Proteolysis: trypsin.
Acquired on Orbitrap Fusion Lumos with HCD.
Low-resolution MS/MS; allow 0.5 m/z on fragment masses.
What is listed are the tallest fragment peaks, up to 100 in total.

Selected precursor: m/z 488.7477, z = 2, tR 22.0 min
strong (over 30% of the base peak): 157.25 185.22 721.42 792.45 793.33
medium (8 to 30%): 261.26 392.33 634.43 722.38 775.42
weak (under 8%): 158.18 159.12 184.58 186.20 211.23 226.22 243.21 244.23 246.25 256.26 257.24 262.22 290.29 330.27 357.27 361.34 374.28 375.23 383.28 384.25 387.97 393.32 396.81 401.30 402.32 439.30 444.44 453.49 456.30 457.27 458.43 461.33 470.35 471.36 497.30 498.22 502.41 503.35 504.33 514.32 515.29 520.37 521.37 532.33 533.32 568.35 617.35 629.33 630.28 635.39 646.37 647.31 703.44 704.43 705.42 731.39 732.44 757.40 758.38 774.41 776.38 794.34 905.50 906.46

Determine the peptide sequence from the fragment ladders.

Precursor: m/z 488.7477; charge: 2+; neutral mass: 975.481 Da.

y series from the C-terminal end, starting value H2O + H+ (19.018):
y2 261.26: +242.24 = perhaps E + L/I, or K/Q + N (order unknown)
y3 392.33: +131.07 = M
y4 520.37: +128.04 = K/Q
y5 634.43: +114.06 = N
y6 721.42: +86.99 = S
y7 792.45: +71.03 = A
y8 905.50: +113.05 = L/I
From the last y ion to the whole peptide (MH+): 70.99 = A

Start at 1.007 (a proton) and follow the b series from the N-terminus:
b2 185.22: +184.21 = perhaps A + L/I, or P + S (order unknown)
b3 256.26: +71.04 = A

Combined: ALASN(K/Q)M<gap 242.24>. These steps give only the mass of each gap. Each L may be isoleucine.

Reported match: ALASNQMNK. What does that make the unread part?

NK accounts for the 242.24 gap (calc. 242.138).
Calculated mass 975.481 Da; observed 975.481 Da.

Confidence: firm, 99%
Peaks accounted for:
a2 157.25
b2 185.22
y2-H2O 243.21
y2-NH3 244.23
b3 256.26
y2 261.26
y3-H2O 374.28
y3-NH3 375.23
y3 392.33
y3 isotope 393.32
y8^2 453.49
y4-NH3 503.35
y4-NH3 isotope 504.33
y4 520.37
y4 isotope 521.37
y5-NH3 617.35
y5 634.43
y5 isotope 635.39
y6-NH3 704.43
y6-NH3 isotope 705.42
y6 721.42
y6 isotope 722.38
y7-H2O 774.41
y7-NH3 775.42
y7-NH3 isotope 776.38
y7 792.45
y7 isotope 793.33
y8 905.50
y8 isotope 906.46